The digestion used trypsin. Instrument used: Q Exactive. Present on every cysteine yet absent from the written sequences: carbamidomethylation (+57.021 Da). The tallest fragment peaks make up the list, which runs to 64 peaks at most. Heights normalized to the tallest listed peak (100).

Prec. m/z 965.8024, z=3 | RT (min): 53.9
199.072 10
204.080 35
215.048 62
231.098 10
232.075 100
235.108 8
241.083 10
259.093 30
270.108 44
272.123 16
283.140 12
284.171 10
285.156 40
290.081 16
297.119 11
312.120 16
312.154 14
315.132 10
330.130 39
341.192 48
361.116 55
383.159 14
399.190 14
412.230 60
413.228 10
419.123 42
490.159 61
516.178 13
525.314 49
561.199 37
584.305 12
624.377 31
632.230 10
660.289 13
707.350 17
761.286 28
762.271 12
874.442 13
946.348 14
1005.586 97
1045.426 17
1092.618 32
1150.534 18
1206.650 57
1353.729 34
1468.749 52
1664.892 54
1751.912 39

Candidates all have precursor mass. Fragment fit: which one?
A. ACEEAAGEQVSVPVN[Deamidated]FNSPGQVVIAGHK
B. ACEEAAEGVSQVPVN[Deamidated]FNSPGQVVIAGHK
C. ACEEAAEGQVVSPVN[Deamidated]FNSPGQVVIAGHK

Candidate C, ACEEAAEGQVVSPVN[Deamidated]FNSPGQVVIAGHK. Counting the matched b and y ions gives 18 for A, 17 for B and 20 for C.

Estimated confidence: 98%
Annotation: 284.171 is y2; 341.192 is y3; 412.230 is y4; 525.314 is y5; 624.377 is y6; 1005.586 is y10; 1092.618 is y11; 1206.650 is y12; 1353.729 is y13; 1468.749 is y14; 1664.892 is y16; 1751.912 is y17; 232.075 is b2; 361.116 is b3; 490.159 is b4; 561.199 is b5; 632.230 is b6; 761.286 is b7; 946.348 is b9; 1045.426 is b10; 204.080 is a2; 231.098 is int EE-CO; 241.083 is int EE-H2O; 259.093 is int EE; 272.123 is int EAA; 283.140 is int PGQ; 285.156 is int GQV; 290.081 is int CE; 297.119 is int EGQ-H2O; 312.120 is int EEA-H2O; 312.154 is int PVN[Deamidated]; 315.132 is int EGQ; 330.130 is int EEA; 399.190 is int SPVN[Deamidated]; 419.123 is int CEE